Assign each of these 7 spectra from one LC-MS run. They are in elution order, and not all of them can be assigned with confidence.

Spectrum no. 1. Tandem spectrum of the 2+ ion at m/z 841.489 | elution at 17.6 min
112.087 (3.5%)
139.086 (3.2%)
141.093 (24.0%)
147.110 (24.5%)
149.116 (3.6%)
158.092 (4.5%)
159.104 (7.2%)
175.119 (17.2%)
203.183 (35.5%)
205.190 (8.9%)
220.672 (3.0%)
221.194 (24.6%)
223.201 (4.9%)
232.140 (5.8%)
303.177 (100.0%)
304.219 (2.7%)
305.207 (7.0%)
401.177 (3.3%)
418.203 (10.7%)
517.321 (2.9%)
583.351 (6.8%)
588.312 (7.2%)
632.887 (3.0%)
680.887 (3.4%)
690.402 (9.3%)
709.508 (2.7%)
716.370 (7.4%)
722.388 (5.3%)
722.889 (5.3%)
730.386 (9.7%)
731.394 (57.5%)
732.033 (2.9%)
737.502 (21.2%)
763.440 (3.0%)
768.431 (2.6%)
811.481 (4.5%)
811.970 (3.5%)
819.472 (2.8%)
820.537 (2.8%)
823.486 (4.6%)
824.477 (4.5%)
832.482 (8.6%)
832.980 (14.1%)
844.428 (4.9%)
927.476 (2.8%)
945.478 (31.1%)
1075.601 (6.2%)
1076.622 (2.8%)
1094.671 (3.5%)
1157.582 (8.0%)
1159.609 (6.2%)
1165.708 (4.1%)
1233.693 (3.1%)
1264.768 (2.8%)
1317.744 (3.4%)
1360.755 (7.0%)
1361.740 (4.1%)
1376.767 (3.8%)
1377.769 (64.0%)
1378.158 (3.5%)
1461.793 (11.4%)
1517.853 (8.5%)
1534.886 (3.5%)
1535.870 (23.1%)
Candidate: (itraq8)-K(itraq8)TQQAVDAGR (prob. 0.99)
Marked peaks:
112.087 (3.5%) Imm-R-NH3
139.086 (3.2%) none
141.093 (24.0%) none
147.110 (24.5%) none
149.116 (3.6%) none
158.092 (4.5%) y1-NH3
159.104 (7.2%) none
175.119 (17.2%) y1
203.183 (35.5%) none
205.190 (8.9%) none
220.672 (3.0%) none
221.194 (24.6%) none
223.201 (4.9%) none
232.140 (5.8%) y2
303.177 (100.0%) y3
304.219 (2.7%) none
305.207 (7.0%) none
401.177 (3.3%) y4-NH3
418.203 (10.7%) y4
517.321 (2.9%) none
583.351 (6.8%) b5 2+
588.312 (7.2%) y6
632.887 (3.0%) b6 2+
680.887 (3.4%) none
690.402 (9.3%) b7 2+
709.508 (2.7%) a1
716.370 (7.4%) y7
722.388 (5.3%) none
722.889 (5.3%) none
730.386 (9.7%) none
731.394 (57.5%) none
732.033 (2.9%) none
737.502 (21.2%) b1
763.440 (3.0%) none
768.431 (2.6%) none
811.481 (4.5%) none
811.970 (3.5%) none
819.472 (2.8%) none
820.537 (2.8%) b2-H2O
823.486 (4.6%) none
824.477 (4.5%) none
832.482 (8.6%) precursor-H2O 2+
832.980 (14.1%) precursor-NH3 2+
844.428 (4.9%) y8
927.476 (2.8%) y9-H2O
945.478 (31.1%) y9
1075.601 (6.2%) none
1076.622 (2.8%) none
1094.671 (3.5%) b4
1157.582 (8.0%) none
1159.609 (6.2%) none
1165.708 (4.1%) b5
1233.693 (3.1%) none
1264.768 (2.8%) b6
1317.744 (3.4%) none
1360.755 (7.0%) none
1361.740 (4.1%) none
1376.767 (3.8%) none
1377.769 (64.0%) none
1378.158 (3.5%) none
1461.793 (11.4%) none
1517.853 (8.5%) none
1534.886 (3.5%) none
1535.870 (23.1%) none

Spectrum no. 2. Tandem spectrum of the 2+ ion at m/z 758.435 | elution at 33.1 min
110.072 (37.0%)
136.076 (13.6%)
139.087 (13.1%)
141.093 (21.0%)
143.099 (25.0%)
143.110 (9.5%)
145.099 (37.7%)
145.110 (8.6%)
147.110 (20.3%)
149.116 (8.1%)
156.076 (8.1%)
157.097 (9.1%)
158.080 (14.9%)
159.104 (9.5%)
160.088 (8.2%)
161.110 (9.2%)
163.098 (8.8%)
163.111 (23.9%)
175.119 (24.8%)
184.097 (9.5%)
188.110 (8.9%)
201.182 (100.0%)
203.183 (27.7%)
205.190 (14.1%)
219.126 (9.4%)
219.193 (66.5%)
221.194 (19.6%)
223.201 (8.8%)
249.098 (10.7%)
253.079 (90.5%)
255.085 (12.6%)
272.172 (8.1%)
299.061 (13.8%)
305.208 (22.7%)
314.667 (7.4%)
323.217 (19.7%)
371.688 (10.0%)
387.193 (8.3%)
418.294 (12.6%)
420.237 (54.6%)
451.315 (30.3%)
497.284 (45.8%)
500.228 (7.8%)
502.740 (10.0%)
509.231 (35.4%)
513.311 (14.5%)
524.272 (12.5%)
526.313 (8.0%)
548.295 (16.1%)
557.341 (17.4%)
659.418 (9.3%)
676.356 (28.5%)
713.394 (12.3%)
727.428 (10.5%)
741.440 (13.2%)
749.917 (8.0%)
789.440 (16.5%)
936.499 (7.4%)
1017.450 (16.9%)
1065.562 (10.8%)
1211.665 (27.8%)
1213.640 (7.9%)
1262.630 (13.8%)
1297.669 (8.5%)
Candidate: (itraq8)-DQQLFEK(itraq8) (prob. 0.50); (itraq8)-IQENFEK(itraq8) (prob. 0.05)
The evidence is split between these peptides.
Marked peaks (first sequence):
110.072 (37.0%) none
136.076 (13.6%) none
139.087 (13.1%) none
141.093 (21.0%) none
143.099 (25.0%) none
143.110 (9.5%) none
145.099 (37.7%) none
145.110 (8.6%) none
147.110 (20.3%) none
149.116 (8.1%) none
156.076 (8.1%) none
157.097 (9.1%) none
158.080 (14.9%) none
159.104 (9.5%) none
160.088 (8.2%) none
161.110 (9.2%) none
163.098 (8.8%) none
163.111 (23.9%) none
175.119 (24.8%) none
184.097 (9.5%) none
188.110 (8.9%) none
201.182 (100.0%) none
203.183 (27.7%) none
205.190 (14.1%) none
219.126 (9.4%) none
219.193 (66.5%) none
221.194 (19.6%) none
223.201 (8.8%) none
249.098 (10.7%) none
253.079 (90.5%) none
255.085 (12.6%) none
272.172 (8.1%) none
299.061 (13.8%) none
305.208 (22.7%) none
314.667 (7.4%) none
323.217 (19.7%) none
371.688 (10.0%) none
387.193 (8.3%) none
418.294 (12.6%) none
420.237 (54.6%) b1
451.315 (30.3%) y1
497.284 (45.8%) none
500.228 (7.8%) none
502.740 (10.0%) none
509.231 (35.4%) none
513.311 (14.5%) none
524.272 (12.5%) none
526.313 (8.0%) none
548.295 (16.1%) b2
557.341 (17.4%) none
659.418 (9.3%) none
676.356 (28.5%) b3
713.394 (12.3%) none
727.428 (10.5%) y3
741.440 (13.2%) none
749.917 (8.0%) precursor-NH3 2+
789.440 (16.5%) b4
936.499 (7.4%) b5
1017.450 (16.9%) none
1065.562 (10.8%) b6
1211.665 (27.8%) none
1213.640 (7.9%) none
1262.630 (13.8%) none
1297.669 (8.5%) none

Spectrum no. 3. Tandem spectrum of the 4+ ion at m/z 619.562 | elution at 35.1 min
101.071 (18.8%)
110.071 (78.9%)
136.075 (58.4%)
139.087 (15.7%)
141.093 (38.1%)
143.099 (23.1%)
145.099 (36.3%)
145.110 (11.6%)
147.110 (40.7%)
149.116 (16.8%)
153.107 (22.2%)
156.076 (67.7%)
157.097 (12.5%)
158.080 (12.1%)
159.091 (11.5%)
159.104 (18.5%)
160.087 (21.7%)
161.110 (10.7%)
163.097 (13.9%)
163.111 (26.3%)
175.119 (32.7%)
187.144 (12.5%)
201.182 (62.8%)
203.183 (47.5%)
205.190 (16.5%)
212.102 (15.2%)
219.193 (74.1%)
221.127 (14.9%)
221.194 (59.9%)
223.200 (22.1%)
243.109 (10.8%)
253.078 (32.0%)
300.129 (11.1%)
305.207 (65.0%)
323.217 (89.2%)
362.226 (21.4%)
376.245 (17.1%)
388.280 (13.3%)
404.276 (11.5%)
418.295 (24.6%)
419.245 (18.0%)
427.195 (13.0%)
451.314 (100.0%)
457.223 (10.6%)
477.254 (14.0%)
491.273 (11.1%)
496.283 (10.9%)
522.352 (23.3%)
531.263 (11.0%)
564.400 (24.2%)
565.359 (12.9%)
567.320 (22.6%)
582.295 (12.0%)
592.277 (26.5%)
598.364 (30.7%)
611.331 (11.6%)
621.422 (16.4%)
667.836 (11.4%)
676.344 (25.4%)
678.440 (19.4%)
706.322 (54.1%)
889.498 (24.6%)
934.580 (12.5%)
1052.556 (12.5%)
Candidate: no confident match

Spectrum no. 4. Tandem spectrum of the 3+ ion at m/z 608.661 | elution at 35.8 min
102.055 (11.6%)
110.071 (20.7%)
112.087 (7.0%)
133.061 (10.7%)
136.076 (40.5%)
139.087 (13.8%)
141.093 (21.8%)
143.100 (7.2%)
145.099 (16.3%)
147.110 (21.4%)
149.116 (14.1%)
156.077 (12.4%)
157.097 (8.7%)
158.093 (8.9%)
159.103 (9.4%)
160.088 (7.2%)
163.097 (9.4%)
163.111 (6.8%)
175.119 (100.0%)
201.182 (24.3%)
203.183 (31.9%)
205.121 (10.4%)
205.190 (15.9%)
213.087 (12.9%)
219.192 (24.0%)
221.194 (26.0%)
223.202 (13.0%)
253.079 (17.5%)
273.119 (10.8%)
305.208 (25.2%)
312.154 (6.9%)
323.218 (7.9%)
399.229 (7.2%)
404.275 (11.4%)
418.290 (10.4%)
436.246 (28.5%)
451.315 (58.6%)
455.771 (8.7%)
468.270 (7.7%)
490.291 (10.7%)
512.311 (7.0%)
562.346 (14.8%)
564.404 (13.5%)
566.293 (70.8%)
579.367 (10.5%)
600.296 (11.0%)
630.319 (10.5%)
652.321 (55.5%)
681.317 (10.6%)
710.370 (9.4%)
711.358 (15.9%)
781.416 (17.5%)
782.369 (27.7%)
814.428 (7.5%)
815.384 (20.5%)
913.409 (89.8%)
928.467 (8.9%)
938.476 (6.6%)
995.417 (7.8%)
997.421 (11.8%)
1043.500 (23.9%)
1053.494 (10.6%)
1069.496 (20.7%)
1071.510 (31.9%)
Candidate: (itraq8)-GQYGAVEAITEQPR via the M+1 peak (prob. 0.50)
Marked peaks:
102.055 (11.6%) Imm-E
110.071 (20.7%) none
112.087 (7.0%) Imm-R-NH3
133.061 (10.7%) none
136.076 (40.5%) Imm-Y
139.087 (13.8%) none
141.093 (21.8%) none
143.100 (7.2%) none
145.099 (16.3%) none
147.110 (21.4%) none
149.116 (14.1%) none
156.077 (12.4%) none
157.097 (8.7%) none
158.093 (8.9%) y1-NH3
159.103 (9.4%) none
160.088 (7.2%) none
163.097 (9.4%) none
163.111 (6.8%) none
175.119 (100.0%) y1
201.182 (24.3%) none
203.183 (31.9%) none
205.121 (10.4%) none
205.190 (15.9%) none
213.087 (12.9%) none
219.192 (24.0%) none
221.194 (26.0%) none
223.202 (13.0%) none
253.079 (17.5%) none
273.119 (10.8%) none
305.208 (25.2%) none
312.154 (6.9%) none
323.218 (7.9%) none
399.229 (7.2%) none
404.275 (11.4%) none
418.290 (10.4%) none
436.246 (28.5%) none
451.315 (58.6%) none
455.771 (8.7%) none
468.270 (7.7%) none
490.291 (10.7%) b2
512.311 (7.0%) none
562.346 (14.8%) none
564.404 (13.5%) none
566.293 (70.8%) none
579.367 (10.5%) none
600.296 (11.0%) none
630.319 (10.5%) y5
652.321 (55.5%) none
681.317 (10.6%) none
710.370 (9.4%) b4
711.358 (15.9%) none
781.416 (17.5%) b5
782.369 (27.7%) none
814.428 (7.5%) y7
815.384 (20.5%) none
913.409 (89.8%) none
928.467 (8.9%) none
938.476 (6.6%) none
995.417 (7.8%) none
997.421 (11.8%) none
1043.500 (23.9%) none
1053.494 (10.6%) none
1069.496 (20.7%) none
1071.510 (31.9%) none

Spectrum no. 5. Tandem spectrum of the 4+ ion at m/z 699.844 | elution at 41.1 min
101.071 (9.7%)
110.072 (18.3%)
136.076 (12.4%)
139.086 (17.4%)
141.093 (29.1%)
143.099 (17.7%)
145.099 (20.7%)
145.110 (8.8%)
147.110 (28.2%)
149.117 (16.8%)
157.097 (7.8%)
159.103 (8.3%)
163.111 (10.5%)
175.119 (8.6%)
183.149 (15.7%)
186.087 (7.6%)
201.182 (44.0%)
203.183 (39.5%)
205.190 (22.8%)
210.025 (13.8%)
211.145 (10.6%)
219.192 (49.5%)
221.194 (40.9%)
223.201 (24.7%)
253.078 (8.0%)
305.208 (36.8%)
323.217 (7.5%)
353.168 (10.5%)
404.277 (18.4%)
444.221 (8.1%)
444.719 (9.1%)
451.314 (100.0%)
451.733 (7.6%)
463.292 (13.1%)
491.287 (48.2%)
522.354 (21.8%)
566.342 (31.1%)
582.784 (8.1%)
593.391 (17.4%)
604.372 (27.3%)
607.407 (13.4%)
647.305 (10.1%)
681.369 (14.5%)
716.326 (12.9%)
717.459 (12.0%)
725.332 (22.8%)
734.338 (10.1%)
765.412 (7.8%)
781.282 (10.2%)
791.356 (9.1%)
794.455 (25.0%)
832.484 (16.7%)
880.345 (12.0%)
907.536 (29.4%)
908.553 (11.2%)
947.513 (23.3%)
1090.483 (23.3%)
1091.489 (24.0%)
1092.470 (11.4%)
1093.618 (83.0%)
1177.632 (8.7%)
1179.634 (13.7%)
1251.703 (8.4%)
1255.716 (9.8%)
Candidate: (itraq8)-SFPEHFDESSMFSGGQQAAK(itraq8) via the M+1 peak (prob. 0.90)
Marked peaks:
101.071 (9.7%) Imm-Q
110.072 (18.3%) Imm-H
136.076 (12.4%) none
139.086 (17.4%) none
141.093 (29.1%) none
143.099 (17.7%) none
145.099 (20.7%) none
145.110 (8.8%) none
147.110 (28.2%) none
149.117 (16.8%) none
157.097 (7.8%) none
159.103 (8.3%) none
163.111 (10.5%) none
175.119 (8.6%) none
183.149 (15.7%) none
186.087 (7.6%) none
201.182 (44.0%) none
203.183 (39.5%) none
205.190 (22.8%) none
210.025 (13.8%) none
211.145 (10.6%) none
219.192 (49.5%) none
221.194 (40.9%) none
223.201 (24.7%) none
253.078 (8.0%) none
305.208 (36.8%) none
323.217 (7.5%) none
353.168 (10.5%) none
404.277 (18.4%) none
444.221 (8.1%) none
444.719 (9.1%) none
451.314 (100.0%) y1
451.733 (7.6%) b5 2+
463.292 (13.1%) none
491.287 (48.2%) none
522.354 (21.8%) y2
566.342 (31.1%) none
582.784 (8.1%) b7 2+
593.391 (17.4%) y3
604.372 (27.3%) none
607.407 (13.4%) none
647.305 (10.1%) b8 2+
681.369 (14.5%) none
716.326 (12.9%) none
717.459 (12.0%) none
725.332 (22.8%) b10-H2O 2+
734.338 (10.1%) b10 2+
765.412 (7.8%) b4
781.282 (10.2%) none
791.356 (9.1%) none
794.455 (25.0%) none
832.484 (16.7%) y5-NH3
880.345 (12.0%) none
907.536 (29.4%) none
908.553 (11.2%) none
947.513 (23.3%) none
1090.483 (23.3%) none
1091.489 (24.0%) none
1092.470 (11.4%) none
1093.618 (83.0%) none
1177.632 (8.7%) none
1179.634 (13.7%) y9-H2O
1251.703 (8.4%) none
1255.716 (9.8%) none

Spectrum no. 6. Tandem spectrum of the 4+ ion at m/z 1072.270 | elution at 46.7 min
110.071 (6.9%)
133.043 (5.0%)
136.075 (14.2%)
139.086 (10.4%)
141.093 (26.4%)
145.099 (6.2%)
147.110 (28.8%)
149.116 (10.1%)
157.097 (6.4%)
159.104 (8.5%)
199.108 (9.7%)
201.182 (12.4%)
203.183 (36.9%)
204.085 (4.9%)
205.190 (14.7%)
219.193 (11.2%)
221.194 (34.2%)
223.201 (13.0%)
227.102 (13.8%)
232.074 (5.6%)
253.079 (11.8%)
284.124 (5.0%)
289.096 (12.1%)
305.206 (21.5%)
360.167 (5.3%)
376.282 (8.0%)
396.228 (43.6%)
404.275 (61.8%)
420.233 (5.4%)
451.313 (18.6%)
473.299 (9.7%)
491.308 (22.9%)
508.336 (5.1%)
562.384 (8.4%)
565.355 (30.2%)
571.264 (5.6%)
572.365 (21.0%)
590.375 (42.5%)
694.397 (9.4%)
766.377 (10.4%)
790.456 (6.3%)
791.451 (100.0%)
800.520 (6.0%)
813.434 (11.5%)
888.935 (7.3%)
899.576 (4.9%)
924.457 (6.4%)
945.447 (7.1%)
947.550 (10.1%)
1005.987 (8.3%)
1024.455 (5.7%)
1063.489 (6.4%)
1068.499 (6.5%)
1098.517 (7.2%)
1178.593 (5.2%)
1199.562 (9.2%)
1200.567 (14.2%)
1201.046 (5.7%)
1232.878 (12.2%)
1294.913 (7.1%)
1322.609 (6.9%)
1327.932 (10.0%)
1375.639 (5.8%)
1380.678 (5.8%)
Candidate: (itraq8)-VSVPIVSDDEC(cam)RDAYGQSDIEDSMIC(cam)AGVPEGGK(itraq8), carrying a sodium ion in place of a proton (+21.982 Da) at an undetermined site (prob. 0.90)
Marked peaks:
110.071 (6.9%) none
133.043 (5.0%) Imm-C(cam)
136.075 (14.2%) Imm-Y
139.086 (10.4%) none
141.093 (26.4%) none
145.099 (6.2%) none
147.110 (28.8%) none
149.116 (10.1%) none
157.097 (6.4%) internal GV
159.104 (8.5%) none
199.108 (9.7%) internal PE-CO
201.182 (12.4%) none
203.183 (36.9%) none
204.085 (4.9%) none
205.190 (14.7%) none
219.193 (11.2%) none
221.194 (34.2%) none
223.201 (13.0%) none
227.102 (13.8%) internal PE
232.074 (5.6%) internal C(cam)A
253.079 (11.8%) none
284.124 (5.0%) internal PEG
289.096 (12.1%) internal C(cam)AG
305.206 (21.5%) none
360.167 (5.3%) none
376.282 (8.0%) a1
396.228 (43.6%) y5 2+
404.275 (61.8%) b1
420.233 (5.4%) none
451.313 (18.6%) y1
473.299 (9.7%) b2-H2O
491.308 (22.9%) b2
508.336 (5.1%) y2
562.384 (8.4%) a3
565.355 (30.2%) y3
571.264 (5.6%) none
572.365 (21.0%) b3-H2O
590.375 (42.5%) b3
694.397 (9.4%) y4
766.377 (10.4%) none
790.456 (6.3%) none
791.451 (100.0%) y5
800.520 (6.0%) b5
813.434 (11.5%) none
888.935 (7.3%) b13 2+
899.576 (4.9%) b6
924.457 (6.4%) b14 2+
945.447 (7.1%) none
947.550 (10.1%) y7
1005.987 (8.3%) b15 2+
1024.455 (5.7%) none
1063.489 (6.4%) none
1068.499 (6.5%) none
1098.517 (7.2%) b17 2+
1178.593 (5.2%) y9
1199.562 (9.2%) b19 2+
1200.567 (14.2%) none
1201.046 (5.7%) none
1232.878 (12.2%) y31 3+
1294.913 (7.1%) y33 3+
1322.609 (6.9%) b21-H2O 2+
1327.932 (10.0%) none
1375.639 (5.8%) none
1380.678 (5.8%) none

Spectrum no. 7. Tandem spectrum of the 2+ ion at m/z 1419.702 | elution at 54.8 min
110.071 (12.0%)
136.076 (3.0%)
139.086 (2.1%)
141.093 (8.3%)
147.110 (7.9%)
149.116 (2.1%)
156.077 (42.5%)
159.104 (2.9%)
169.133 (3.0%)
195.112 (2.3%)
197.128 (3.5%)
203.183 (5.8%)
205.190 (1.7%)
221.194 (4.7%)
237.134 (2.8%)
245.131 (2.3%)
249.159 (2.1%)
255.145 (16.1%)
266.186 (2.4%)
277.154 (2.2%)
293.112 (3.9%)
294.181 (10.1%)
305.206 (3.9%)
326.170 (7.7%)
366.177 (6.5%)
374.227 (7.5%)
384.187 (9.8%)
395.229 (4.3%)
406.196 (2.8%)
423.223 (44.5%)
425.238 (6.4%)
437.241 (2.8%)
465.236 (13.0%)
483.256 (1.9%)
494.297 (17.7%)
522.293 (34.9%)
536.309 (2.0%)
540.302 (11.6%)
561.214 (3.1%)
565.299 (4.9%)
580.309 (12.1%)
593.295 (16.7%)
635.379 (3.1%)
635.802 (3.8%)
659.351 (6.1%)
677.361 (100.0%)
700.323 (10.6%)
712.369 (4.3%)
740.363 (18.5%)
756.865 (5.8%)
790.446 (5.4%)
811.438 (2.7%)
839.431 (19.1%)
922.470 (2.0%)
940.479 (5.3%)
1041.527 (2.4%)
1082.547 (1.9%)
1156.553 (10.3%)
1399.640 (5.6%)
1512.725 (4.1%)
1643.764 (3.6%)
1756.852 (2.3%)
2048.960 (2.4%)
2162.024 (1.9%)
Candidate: (itraq8)-C(cam)GAFVTTDGGELMLYELPPVEVH (prob. 0.99)
Marked peaks:
110.071 (12.0%) Imm-H
136.076 (3.0%) Imm-Y
139.086 (2.1%) none
141.093 (8.3%) none
147.110 (7.9%) none
149.116 (2.1%) none
156.077 (42.5%) y1
159.104 (2.9%) none
169.133 (3.0%) internal PV-CO
195.112 (2.3%) internal PP
197.128 (3.5%) internal PV
203.183 (5.8%) none
205.190 (1.7%) none
221.194 (4.7%) none
237.134 (2.8%) y2-H2O
245.131 (2.3%) internal LM
249.159 (2.1%) internal LY-CO
255.145 (16.1%) y2
266.186 (2.4%) none
277.154 (2.2%) internal LY
293.112 (3.9%) internal YE
294.181 (10.1%) internal PPV
305.206 (3.9%) none
326.170 (7.7%) internal PVE
366.177 (6.5%) y3-H2O
374.227 (7.5%) none
384.187 (9.8%) y3
395.229 (4.3%) none
406.196 (2.8%) internal LYE
423.223 (44.5%) internal PPVE
425.238 (6.4%) internal PVEV
437.241 (2.8%) a1
465.236 (13.0%) b1
483.256 (1.9%) y4
494.297 (17.7%) none
522.293 (34.9%) internal PPVEV
536.309 (2.0%) none
540.302 (11.6%) none
561.214 (3.1%) none
565.299 (4.9%) a3
580.309 (12.1%) y5
593.295 (16.7%) b3
635.379 (3.1%) none
635.802 (3.8%) none
659.351 (6.1%) y6-H2O
677.361 (100.0%) y6
700.323 (10.6%) none
712.369 (4.3%) a4
740.363 (18.5%) b4
756.865 (5.8%) none
790.446 (5.4%) y7
811.438 (2.7%) a5
839.431 (19.1%) b5
922.470 (2.0%) b6-H2O
940.479 (5.3%) b6
1041.527 (2.4%) b7
1082.547 (1.9%) y9
1156.553 (10.3%) b8
1399.640 (5.6%) b11
1512.725 (4.1%) b12
1643.764 (3.6%) b13
1756.852 (2.3%) b14
2048.960 (2.4%) b16
2162.024 (1.9%) b17

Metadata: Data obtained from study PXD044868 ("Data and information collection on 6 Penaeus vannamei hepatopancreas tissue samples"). The sample was sourced from Penaeus vannamei. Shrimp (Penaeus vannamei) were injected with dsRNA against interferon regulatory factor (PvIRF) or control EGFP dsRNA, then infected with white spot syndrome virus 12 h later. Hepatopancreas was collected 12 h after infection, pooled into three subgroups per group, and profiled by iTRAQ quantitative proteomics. Sample conditions: material: hepatopancreas; treatment: white spot syndrome virus infection; time: 12 h post infection. The digestion used trypsin. Data were collected on Q Exactive HF.